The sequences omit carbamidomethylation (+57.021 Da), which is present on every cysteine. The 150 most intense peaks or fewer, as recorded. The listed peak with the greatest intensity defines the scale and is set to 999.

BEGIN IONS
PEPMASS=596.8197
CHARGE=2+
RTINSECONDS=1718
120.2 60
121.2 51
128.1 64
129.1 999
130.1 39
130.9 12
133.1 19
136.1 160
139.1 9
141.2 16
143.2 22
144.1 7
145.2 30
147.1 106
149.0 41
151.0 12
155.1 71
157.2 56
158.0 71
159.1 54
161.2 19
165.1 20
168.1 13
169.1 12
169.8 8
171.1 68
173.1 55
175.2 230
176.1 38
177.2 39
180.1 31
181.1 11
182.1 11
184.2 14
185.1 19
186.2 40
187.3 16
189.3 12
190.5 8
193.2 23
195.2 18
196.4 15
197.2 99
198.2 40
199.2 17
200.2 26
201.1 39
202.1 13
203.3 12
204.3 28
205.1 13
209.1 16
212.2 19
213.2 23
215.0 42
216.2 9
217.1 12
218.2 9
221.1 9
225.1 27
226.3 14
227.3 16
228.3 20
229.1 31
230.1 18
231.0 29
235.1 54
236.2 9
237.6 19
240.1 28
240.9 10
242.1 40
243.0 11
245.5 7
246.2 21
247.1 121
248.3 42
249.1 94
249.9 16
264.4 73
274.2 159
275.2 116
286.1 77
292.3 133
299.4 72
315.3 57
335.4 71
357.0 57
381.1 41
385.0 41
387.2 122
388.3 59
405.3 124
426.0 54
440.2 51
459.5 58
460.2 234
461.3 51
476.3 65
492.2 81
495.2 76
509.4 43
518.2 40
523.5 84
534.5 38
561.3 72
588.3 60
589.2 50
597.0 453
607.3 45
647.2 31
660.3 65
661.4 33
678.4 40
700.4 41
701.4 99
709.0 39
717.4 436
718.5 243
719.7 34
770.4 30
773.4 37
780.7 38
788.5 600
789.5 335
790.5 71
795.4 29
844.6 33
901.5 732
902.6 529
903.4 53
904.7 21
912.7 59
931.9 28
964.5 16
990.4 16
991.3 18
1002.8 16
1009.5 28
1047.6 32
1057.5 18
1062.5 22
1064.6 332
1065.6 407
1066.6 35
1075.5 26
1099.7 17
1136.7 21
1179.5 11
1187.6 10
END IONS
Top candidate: KYLAGAEGLDR
Posterior probability: 99%
Molecular formula: C52H85N15O17 | Precursor error: +0.1 ppm | Explained intensity: 42% | Bond coverage: 7 of 10 | Residues the ladder does not order: A6-E7, G8-D10
Explained peaks: 175.2 -> y1; 460.2 -> y4; 660.3 -> y6; 717.4 -> y7; 788.5 -> y8; 901.5 -> y9; 1064.6 -> y10; 292.3 -> b2; 405.3 -> b3; 476.3 -> b4; 157.2 -> y1-H2O; 770.4 -> y8-H2O; 274.2 -> b2-H2O; 387.2 -> b3-H2O; 773.4 -> b8-NH3; 136.1 -> imm. Y; 461.3 -> y4 iso1; 661.4 -> y6 iso1; 718.5 -> y7 iso1; 789.5 -> y8 iso1; 902.6 -> y9 iso1

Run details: Source organism: Mycolicibacterium smegmatis. Sample conditions: material: whole cells; medium: Middlebrook 7H9; time: mid-exponential phase (OD600 0.8); genotype: wild type. Proteolytic enzyme: trypsin. Note that the instrument was Orbitrap Fusion. MS2 resolution: low (0.5 m/z tolerance).